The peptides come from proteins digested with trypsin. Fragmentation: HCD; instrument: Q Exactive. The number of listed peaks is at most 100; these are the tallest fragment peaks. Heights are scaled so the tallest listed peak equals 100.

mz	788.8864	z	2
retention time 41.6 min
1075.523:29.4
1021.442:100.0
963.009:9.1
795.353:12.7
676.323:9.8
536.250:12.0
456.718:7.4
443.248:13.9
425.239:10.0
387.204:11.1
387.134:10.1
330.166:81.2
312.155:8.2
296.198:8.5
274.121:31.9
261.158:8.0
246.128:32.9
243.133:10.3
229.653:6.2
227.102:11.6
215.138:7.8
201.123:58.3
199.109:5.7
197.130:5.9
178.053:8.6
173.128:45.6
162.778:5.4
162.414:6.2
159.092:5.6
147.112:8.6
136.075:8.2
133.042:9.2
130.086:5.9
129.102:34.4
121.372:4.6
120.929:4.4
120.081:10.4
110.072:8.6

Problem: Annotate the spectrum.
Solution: 147.112 y1, 536.250 y5, 795.353 y7, 1021.442 y9, 201.123 b2, 330.166 b3, 443.248 b4, 129.102 y1-H2O, 130.086 y1-NH3, 312.155 b3-H2O, 425.239 b4-H2O, 173.128 a2, 199.109 internal PE-CO, 215.138 internal LE-CO, 227.102 internal PE, 243.133 internal LE, 387.134 internal PEC(+57.02), 133.042 C(cam) immonium

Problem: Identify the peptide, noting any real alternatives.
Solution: SLELLPEC(+57.02)VC(+57.02)ASAK 99%

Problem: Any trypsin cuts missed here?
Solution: Missed sites: 0.

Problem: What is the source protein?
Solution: T-complex protein 1 subunit theta (cct8, A0ABM3CDY5), residues 139 to 152 (not unique: other genes encoding it, 1).

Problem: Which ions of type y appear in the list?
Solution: y1, y5, y7 and y9.